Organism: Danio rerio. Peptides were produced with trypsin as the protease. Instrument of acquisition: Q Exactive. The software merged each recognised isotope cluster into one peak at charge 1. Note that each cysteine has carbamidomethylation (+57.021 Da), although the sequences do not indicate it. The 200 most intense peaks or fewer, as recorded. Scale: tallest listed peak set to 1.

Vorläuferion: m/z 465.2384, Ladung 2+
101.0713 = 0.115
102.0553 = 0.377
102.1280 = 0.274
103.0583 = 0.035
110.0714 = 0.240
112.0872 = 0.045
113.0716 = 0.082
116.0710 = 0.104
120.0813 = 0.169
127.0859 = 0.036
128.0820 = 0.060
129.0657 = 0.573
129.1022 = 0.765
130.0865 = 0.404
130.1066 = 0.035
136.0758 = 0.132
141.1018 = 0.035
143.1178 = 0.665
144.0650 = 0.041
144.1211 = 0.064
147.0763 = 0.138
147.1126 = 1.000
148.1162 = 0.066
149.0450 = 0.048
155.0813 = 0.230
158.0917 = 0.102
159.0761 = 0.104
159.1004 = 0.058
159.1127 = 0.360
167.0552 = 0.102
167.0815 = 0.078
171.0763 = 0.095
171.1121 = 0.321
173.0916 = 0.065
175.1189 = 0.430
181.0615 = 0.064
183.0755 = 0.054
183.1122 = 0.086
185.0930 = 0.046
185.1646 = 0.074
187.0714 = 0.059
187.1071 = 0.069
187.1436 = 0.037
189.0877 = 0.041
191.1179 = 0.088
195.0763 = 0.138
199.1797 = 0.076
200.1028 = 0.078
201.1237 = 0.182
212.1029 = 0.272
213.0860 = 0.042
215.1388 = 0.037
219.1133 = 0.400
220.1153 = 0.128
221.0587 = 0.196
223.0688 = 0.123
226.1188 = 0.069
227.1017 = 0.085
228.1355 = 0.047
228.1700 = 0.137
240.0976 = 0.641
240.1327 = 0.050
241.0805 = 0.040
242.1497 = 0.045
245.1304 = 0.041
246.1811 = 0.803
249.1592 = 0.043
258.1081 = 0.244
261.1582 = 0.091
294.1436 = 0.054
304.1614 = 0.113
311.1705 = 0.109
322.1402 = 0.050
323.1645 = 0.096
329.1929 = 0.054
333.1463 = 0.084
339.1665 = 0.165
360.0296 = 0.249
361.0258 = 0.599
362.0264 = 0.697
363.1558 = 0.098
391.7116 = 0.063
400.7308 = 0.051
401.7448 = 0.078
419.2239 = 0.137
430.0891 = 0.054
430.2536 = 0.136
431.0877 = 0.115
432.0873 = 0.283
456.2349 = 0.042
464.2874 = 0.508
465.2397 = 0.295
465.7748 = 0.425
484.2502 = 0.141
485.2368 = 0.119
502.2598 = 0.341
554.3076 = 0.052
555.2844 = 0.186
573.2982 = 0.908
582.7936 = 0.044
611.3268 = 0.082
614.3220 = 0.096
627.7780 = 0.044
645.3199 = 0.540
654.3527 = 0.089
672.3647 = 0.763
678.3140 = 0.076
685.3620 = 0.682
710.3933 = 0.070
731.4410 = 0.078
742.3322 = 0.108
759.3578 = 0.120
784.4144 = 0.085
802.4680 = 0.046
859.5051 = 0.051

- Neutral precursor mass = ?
  928.462 Da, which is the difference m/z − 1.00728 multiplied by 2.

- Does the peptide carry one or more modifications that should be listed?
  No.

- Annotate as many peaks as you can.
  [(147.1126, "y1"), (261.1582, "y2"), (419.2239, "y4"), (645.3199, "y6"), (323.1645, "y6^2"), (759.3578, "y7"), (171.1121, "b2"), (129.1022, "y1-H2O"), (130.0865, "y1-NH3"), (742.3322, "y7-NH3"), (143.1178, "a2"), (456.2349, "precursor-H2O^2"), (465.2397, "precursor^2"), (102.0553, "imm. E"), (103.0583, "imm. E+i"), (130.1066, "y1-H2O+i"), (144.1211, "a2+i"), (148.1162, "y1+i")]

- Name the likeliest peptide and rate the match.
    GLNPESANK (prob. 95%)

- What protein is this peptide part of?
  Sodium-driven chloride bicarbonate exchanger isoform X1 (slc4a10a, A0AC58GS41), residues 1171 to 1179.

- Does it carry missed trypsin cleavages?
  No, none.

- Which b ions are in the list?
  b2.